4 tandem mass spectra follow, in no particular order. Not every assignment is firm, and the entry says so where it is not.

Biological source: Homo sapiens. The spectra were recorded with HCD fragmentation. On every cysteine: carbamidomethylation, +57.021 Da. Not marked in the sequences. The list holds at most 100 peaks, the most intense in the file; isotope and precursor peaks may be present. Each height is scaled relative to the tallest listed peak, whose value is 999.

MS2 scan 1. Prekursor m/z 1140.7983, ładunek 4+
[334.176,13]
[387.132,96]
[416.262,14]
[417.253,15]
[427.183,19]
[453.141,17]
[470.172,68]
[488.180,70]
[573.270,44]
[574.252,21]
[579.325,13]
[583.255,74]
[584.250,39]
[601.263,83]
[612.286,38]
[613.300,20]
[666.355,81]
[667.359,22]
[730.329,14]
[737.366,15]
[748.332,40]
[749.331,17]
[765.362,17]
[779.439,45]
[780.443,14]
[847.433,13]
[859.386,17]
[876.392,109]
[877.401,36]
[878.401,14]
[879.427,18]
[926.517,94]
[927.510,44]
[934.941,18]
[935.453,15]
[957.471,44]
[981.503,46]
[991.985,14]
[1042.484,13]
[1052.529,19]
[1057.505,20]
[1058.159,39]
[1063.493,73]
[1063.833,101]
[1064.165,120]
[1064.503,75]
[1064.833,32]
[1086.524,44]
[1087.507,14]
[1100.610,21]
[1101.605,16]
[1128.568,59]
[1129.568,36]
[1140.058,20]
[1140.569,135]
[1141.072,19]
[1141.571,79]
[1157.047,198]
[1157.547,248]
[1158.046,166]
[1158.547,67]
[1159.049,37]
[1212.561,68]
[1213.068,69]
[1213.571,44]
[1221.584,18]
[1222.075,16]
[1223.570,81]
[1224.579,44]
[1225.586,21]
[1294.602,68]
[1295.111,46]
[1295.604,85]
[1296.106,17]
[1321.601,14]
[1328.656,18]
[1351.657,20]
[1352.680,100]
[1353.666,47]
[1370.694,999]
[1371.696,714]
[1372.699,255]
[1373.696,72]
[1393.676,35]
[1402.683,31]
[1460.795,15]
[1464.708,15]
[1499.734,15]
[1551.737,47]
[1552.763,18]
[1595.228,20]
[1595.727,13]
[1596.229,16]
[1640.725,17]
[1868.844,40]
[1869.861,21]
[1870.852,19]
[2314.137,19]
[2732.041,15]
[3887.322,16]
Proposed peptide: GQVITIGNERFRCPETLFQ[Deamidated]PSFIGMESAGIHETTYNSIMK
ID confidence: doubtful
Lower-ranked matches: GQVITIGNERFRCPETLFQPSFIGMESAGIHETTYNSIMK selected as M+1 [doubtful]; GQVITIGN[Deamidated]ERFRCPETLFQPSFIGMESAGIHETTYNSIMK [doubtful]; GQ[Deamidated]VITIGNERFRCPETLFQPSFIGMESAGIHETTYNSIMK [doubtful]
Fragment assignments, taking the likeliest candidate:
1157.547 y21++ iso1
1157.047 y21++
1158.046 y21++ iso2
387.132 CPE internal
1223.570 y10
488.180 CPET internal
1213.068 y22-H2O++ iso1
1212.561 y22-H2O++
1158.547 y21++ iso3
1551.737 y14
1086.524 y9
957.471 y8
1213.571 y22-H2O++ iso2
1224.579 y10 iso1
1868.844 y17
612.286 y10++
1393.676 y12
1225.586 y10 iso2
1869.861 y17 iso1
1595.228 y28++
1351.657 y24++
1870.852 y17 iso2
934.941 y17++
1221.584 y22++
879.427 b15++
1596.229 y28++ iso2
737.366 y6-H2O
1464.708 y13
1595.727 y28++ iso1

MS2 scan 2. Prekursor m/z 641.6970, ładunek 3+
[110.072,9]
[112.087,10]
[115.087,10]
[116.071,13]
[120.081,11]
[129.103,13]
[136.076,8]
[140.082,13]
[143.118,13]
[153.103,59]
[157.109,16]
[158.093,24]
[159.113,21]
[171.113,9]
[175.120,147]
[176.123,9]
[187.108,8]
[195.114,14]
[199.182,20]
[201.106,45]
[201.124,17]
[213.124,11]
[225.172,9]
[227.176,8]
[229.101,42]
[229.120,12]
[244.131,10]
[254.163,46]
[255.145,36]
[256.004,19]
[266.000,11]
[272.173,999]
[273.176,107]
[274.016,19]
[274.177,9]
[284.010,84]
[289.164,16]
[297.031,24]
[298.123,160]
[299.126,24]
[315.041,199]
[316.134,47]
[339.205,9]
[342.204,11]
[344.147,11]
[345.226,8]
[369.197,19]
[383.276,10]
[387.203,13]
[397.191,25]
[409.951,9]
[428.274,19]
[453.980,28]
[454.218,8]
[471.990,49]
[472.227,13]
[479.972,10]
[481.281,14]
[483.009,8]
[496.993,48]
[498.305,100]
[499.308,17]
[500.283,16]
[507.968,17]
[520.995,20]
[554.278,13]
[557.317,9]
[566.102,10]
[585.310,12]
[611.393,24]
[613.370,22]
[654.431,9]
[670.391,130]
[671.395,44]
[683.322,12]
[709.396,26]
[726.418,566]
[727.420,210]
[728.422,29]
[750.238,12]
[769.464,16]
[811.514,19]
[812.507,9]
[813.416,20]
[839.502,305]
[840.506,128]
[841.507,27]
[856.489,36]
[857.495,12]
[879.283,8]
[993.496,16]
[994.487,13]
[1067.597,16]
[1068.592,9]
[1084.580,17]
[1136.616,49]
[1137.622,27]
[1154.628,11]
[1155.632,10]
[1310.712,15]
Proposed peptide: RILDIDIPMSVGIIDPR
ID confidence: confident
Error: +1.7 ppm
Taxon: Homo sapiens
Fragment assignments:
272.173 y2
726.418 b6
839.502 b7
727.420 b6 iso1
298.123 PMS-H2O internal
175.120 y1
670.391 y6
840.506 b7 iso1
273.176 y2 iso1
498.305 b4
1136.616 b10-H2O
316.134 PMS internal
254.163 y2-H2O
201.106 PM-CO internal
671.395 y6 iso1
229.101 PM internal
856.489 y8
255.145 y2-NH3
728.422 b6 iso2
1137.622 b10-H2O iso1
841.507 b7 iso2
709.396 b6-NH3
611.393 b5
158.093 y1-NH3
299.126 PMS-H2O internal iso1
613.370 y5
159.113 SV-CO internal
199.182 IL-CO internal
499.308 b4 iso1
1084.580 y10
201.124 LD-CO internal
500.283 y4
157.109 y1-H2O
1067.597 b9
769.464 y7
1310.712 b12
481.281 b4-NH3
387.203 y3
472.227 PMSVG internal
143.118 GI-CO internal
857.495 y8 iso1
585.310 PMSVGI internal
229.120 LD internal
342.204 ILD internal
344.147 DID internal
1154.628 b10
112.087 imm(R-NH3)
244.131 SVG internal
383.276 b3
1155.632 b10 iso1
171.113 GI internal
1068.592 b9 iso1
176.123 y1 iso1
274.177 y2 iso2
227.176 IL internal
187.108 SV internal

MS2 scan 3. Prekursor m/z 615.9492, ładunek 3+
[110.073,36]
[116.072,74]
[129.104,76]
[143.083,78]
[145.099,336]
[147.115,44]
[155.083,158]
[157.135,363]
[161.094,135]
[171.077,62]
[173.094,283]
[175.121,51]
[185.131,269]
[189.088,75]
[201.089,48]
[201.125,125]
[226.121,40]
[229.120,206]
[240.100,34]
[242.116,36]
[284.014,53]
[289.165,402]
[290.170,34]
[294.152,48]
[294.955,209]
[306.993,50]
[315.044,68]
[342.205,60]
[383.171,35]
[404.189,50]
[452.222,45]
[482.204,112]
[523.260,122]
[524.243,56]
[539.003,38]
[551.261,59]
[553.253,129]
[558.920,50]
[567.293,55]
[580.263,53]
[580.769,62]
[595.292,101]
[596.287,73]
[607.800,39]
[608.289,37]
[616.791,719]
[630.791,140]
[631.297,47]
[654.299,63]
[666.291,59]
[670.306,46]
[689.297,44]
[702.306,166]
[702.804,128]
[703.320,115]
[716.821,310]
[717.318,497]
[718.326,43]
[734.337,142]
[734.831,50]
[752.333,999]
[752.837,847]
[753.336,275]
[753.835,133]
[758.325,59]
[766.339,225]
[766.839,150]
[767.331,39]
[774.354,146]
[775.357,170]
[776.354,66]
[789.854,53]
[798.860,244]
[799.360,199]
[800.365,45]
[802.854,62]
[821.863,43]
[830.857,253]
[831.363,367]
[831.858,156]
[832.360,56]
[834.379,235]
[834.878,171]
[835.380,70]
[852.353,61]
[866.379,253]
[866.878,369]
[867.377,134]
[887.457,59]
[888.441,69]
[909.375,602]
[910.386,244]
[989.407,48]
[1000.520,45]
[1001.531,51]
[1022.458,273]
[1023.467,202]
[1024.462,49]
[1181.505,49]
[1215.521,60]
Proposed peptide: [Acetyl]-KATAGDTHLGGEDFDNR
ID confidence: fairly confident
Lower-ranked matches: K[Acetyl]ATAGDTHLGGEDFDNR [doubtful]
Error: -1.7 ppm
Fragment assignments, taking the likeliest candidate:
752.333 y14++
752.837 y14++ iso1
909.375 y8
717.318 y13++ iso1
289.165 y2
716.821 y13++
753.336 y14++ iso2
1022.458 y9
910.386 y8 iso1
1023.467 y9 iso1
630.791 y11++
753.835 y14++ iso3
802.854 y15++
580.769 y10++ iso1
852.353 y7
666.291 y5
551.261 y4
580.263 y10++
175.121 y1
404.189 y3
1024.462 y9 iso2
631.297 y11++ iso1
670.306 b7-NH3
110.073 imm(H)
290.170 y2 iso1

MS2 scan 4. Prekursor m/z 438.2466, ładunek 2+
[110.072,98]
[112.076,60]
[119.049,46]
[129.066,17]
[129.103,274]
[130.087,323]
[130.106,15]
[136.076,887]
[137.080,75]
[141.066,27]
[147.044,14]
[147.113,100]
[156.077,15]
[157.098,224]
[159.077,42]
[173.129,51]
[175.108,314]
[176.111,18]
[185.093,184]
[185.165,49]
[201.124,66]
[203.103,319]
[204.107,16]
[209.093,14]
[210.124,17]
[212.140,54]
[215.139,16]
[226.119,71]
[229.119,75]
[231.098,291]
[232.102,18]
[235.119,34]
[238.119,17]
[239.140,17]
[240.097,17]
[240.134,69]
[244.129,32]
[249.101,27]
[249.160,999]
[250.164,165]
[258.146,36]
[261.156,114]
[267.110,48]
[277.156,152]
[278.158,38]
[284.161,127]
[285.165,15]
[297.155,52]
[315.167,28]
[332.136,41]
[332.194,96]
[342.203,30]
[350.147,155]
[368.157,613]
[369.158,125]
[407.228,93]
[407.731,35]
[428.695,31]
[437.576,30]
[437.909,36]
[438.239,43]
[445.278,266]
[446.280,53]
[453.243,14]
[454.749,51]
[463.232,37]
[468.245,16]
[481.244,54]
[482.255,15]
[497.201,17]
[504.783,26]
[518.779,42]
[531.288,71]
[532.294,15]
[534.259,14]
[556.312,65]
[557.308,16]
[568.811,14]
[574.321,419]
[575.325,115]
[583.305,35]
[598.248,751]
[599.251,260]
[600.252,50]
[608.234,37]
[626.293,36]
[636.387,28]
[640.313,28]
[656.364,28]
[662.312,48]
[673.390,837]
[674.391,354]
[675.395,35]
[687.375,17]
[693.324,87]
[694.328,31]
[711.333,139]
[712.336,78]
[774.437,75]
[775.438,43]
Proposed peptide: TTVELANK
ID confidence: confident
Error: +3.0 ppm
Taxon: Homo sapiens
Fragment assignments:
673.390 y6
574.321 y5
674.391 y6 iso1
130.087 y1-NH3
203.103 b2
175.108 a2
129.103 y1-H2O
445.278 y4
185.093 b2-H2O
284.161 b3-H2O
575.325 y5 iso1
261.156 y2
147.113 y1
332.194 y3
774.437 y7
556.312 y5-H2O
446.280 y4 iso1
775.438 y7 iso1
675.395 y6 iso2
244.129 y2-NH3
342.203 VEL internal
656.364 y6-NH3
315.167 y3-NH3
176.111 a2 iso1
204.107 b2 iso1
285.165 b3-H2O iso1
130.106 y1-H2O iso1
Looks chimeric with: YLTEHPD, 2+, precursor 437.70. Ions: y2 231.098, b2 277.156, y3 368.157, y4 497.201, y5 598.248, y6 711.333